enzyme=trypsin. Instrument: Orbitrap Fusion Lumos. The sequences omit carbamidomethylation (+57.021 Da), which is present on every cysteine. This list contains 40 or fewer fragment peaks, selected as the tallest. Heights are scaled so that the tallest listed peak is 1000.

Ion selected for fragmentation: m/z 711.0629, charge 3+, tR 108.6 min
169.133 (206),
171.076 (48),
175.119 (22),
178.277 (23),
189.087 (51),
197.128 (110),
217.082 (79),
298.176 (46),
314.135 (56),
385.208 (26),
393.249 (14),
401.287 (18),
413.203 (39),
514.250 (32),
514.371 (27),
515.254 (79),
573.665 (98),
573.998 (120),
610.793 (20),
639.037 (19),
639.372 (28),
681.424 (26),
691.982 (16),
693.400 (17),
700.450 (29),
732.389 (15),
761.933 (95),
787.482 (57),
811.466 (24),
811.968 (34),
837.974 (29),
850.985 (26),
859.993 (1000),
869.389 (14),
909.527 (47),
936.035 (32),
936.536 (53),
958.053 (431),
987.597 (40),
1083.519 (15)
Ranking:
#1 TDPVPVTIALDSLSWLLLR and a sodium ion in place of a proton (+21.982 Da), position not fixed by the fragments, good, 90%
Measured neutral mass: 2130.167 Da
Peaks accounted for: 859.99 [y15++]; 958.05 [y17++]; 169.13 [internal PV-CO]; 197.13 [internal PV]; 761.93 [y13++]; 217.08 [b2]; 787.48 [y6]; 314.14 [b3]; 189.09 [a2]; 909.53 [y16++]; 298.18 [internal PVT]; 987.60 [y8]; 413.20 [b4]; 811.97 [y14++ isotope]; 700.45 [y5]; 639.37 [y17+++ isotope]; 514.37 [y4]; 385.21 [a4]; 850.99 [y15-H2O++]; 811.47 [y14++]; 175.12 [y1]; 639.04 [y17+++]; 401.29 [y3]; 393.25 [internal PVPV]